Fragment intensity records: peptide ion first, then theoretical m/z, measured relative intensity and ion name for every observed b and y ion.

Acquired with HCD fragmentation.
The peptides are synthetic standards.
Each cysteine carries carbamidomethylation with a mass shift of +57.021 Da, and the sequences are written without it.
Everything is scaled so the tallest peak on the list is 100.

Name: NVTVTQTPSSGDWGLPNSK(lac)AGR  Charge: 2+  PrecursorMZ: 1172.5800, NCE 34
175.12, 16 [y1] / 214.12, 39 [b2] / 232.14, 10 [y2] /
303.18, 14 [y3] / 315.17, 22 [b3] / 414.23, 8 [b4] /
503.29, 5 [y4] / 515.28, 9 [b5] / 590.33, 7 [y5] /
744.39, 7 [b7] / 800.89, 9 [y15^2+] / 801.42, 86 [y7] /
914.51, 7 [y8] / 971.53, 21 [y9] / 1157.61, 51 [y10] /
1329.65, 10 [y12] / 1416.69, 9 [y13] / 1503.72, 7 [y14] /
1600.77, 100 [y15] / 1701.82, 20 [y16] / 1829.88, 5 [y17] /
1930.93, 12 [y18]

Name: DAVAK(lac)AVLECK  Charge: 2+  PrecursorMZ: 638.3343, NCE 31
147.11, 18 [y1] / 187.07, 100 [b2] / 286.14, 73 [b3] /
307.14, 1 [y2] / 324.67, 1 [y5^2+] / 357.18, 20 [b4] /
420.74, 1 [b8^2+] / 436.19, 1 [y3] / 557.29, 11 [b5] /
565.28, 2 [b10^2+] / 628.33, 9 [b6] / 648.34, 1 [y5] /
727.40, 5 [b7] / 840.48, 2 [b8] / 969.53, 1 [b9] /
1129.56, 1 [b10]

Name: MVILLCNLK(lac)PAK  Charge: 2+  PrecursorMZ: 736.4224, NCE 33
147.11, 21 [y1] / 218.15, 10 [y2] / 231.12, 100 [b2] /
315.20, 96 [y3] / 344.20, 52 [b3] / 457.28, 16 [b4] /
515.32, 30 [y4] / 570.37, 2 [b5] / 628.40, 8 [y5] /
730.40, 4 [b6] / 742.45, 13 [y6]

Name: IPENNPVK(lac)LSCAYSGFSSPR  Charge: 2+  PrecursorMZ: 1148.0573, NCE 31
175.12, 11 [y1] / 211.14, 12 [b2] / 272.17, 13 [y2] /
340.19, 16 [b3] / 359.20, 7 [y3] / 446.24, 7 [y4] /
454.23, 7 [b4] / 568.27, 100 [b5] / 593.30, 2 [y5] /
650.33, 16 [y6] / 665.33, 1 [b6] / 737.36, 19 [y7] /
764.39, 14 [b7] / 779.88, 3 [b13^2+] / 900.42, 6 [y8] /
964.51, 24 [b8] / 971.46, 6 [y9] / 1077.59, 5 [b9] /
1164.63, 2 [b10] / 1331.60, 1 [y12] / 2023.94, 2 [b18]

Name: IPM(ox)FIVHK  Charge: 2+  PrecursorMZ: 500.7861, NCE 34
147.11, 57 [y1] / 211.14, 15 [b2] / 284.17, 37 [y2] /
383.24, 11 [y3] / 395.72, 5 [y6^2+] / 444.24, 100 [y7^2+] /
496.32, 6 [y4] / 505.25, 17 [b4] / 643.39, 29 [y5] /
790.43, 23 [y6] / 887.48, 27 [y7]

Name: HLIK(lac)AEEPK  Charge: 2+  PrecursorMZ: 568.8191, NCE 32
147.11, 27 [y1] / 244.17, 80 [y2] / 251.15, 100 [b2] /
364.23, 13 [b3] / 373.21, 3 [y3] / 447.24, 3 [b7^2+] /
500.29, 4 [y8^2+] / 564.35, 13 [b4] / 573.29, 9 [y5] /
635.39, 7 [b5] / 764.43, 26 [b6] / 773.40, 22 [y6] /
886.49, 83 [y7] / 893.47, 42 [b7] / 999.57, 27 [y8]

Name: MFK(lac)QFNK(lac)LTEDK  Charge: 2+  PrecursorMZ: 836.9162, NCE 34
147.11, 30 [y1] / 262.14, 70 [y2] / 279.12, 23 [b2] /
391.18, 29 [y3] / 479.23, 96 [b3] / 492.23, 96 [y4] /
591.30, 8 [b8^2+] / 605.31, 63 [y5] / 607.29, 8 [b4] /
697.86, 6 [y10^2+] / 754.36, 4 [b5] / 805.43, 42 [y6] /
919.47, 56 [y7] / 1066.54, 100 [y8] / 1068.52, 21 [b7] /
1194.60, 56 [y9] / 1394.72, 35 [y10] / 1541.78, 4 [y11]

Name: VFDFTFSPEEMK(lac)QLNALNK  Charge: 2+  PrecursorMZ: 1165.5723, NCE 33
147.11, 23 [y1] / 247.14, 35 [b2] / 261.16, 37 [y2] /
362.17, 100 [b3] / 374.24, 23 [y3] / 445.28, 22 [y4] /
509.24, 8 [b4] / 559.32, 35 [y5] / 610.29, 15 [b5] /
672.40, 39 [y6] / 800.46, 28 [y7] / 1000.58, 10 [y8] /
1042.50, 8 [y17^2+] / 1131.62, 14 [y9] / 1260.66, 8 [y10] /
1486.76, 49 [y12] / 1573.79, 30 [y13]

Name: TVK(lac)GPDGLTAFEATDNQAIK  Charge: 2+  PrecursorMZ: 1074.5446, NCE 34
147.11, 53 [y1] / 201.12, 21 [b2] / 260.20, 19 [y2] /
331.23, 20 [y3] / 401.24, 76 [b3] / 573.34, 47 [y5] /
688.36, 18 [y6] / 789.41, 32 [y7] / 860.45, 63 [y8] /
989.49, 66 [y9] / 1136.56, 100 [y10] / 1207.60, 81 [y11] /
1308.64, 89 [y12] / 1478.75, 38 [y14] / 1747.85, 38 [y17]